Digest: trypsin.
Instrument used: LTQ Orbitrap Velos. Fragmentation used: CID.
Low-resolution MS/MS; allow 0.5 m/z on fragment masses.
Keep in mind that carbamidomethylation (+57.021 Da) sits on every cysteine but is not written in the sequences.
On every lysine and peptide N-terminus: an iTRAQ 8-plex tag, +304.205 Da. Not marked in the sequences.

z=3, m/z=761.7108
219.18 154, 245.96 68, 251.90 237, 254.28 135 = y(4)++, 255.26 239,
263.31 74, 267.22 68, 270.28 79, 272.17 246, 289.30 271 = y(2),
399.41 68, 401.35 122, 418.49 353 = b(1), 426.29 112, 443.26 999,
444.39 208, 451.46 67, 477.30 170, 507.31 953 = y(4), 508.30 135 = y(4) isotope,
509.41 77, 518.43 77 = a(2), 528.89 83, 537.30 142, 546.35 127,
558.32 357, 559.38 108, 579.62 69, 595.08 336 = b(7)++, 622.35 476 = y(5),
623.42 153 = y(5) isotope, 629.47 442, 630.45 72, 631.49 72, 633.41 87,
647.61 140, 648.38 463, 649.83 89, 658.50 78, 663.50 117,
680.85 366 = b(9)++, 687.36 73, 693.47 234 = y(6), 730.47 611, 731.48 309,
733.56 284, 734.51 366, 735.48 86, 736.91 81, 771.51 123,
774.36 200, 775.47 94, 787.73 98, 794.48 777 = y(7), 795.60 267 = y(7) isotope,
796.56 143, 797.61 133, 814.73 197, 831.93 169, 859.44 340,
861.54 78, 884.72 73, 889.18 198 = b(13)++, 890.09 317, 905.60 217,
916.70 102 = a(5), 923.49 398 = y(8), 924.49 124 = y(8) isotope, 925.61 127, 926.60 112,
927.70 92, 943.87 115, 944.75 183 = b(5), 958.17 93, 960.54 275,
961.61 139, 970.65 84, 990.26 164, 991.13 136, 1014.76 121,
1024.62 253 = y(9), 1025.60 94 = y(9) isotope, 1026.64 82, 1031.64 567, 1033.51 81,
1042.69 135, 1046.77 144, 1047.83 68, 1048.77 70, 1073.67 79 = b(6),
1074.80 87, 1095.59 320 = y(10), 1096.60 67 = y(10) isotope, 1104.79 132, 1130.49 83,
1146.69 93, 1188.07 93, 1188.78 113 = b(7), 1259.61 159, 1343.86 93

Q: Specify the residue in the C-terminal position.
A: Arginine, R.

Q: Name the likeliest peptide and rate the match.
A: LQRELEDATETADAM[+15.9949]NR [99%]

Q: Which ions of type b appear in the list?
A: b1, b5, b6, b7, b9 and b13.

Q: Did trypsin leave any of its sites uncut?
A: Yes; the enzyme missed 1, after R3.

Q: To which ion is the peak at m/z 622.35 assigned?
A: The ion y(5) accounts for m/z 622.35: the last 5 residues (DAMNR), charge 1+.

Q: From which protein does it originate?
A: Myosin-9 (Myh9, Q62812, Rattus norvegicus), residues 1897 to 1913.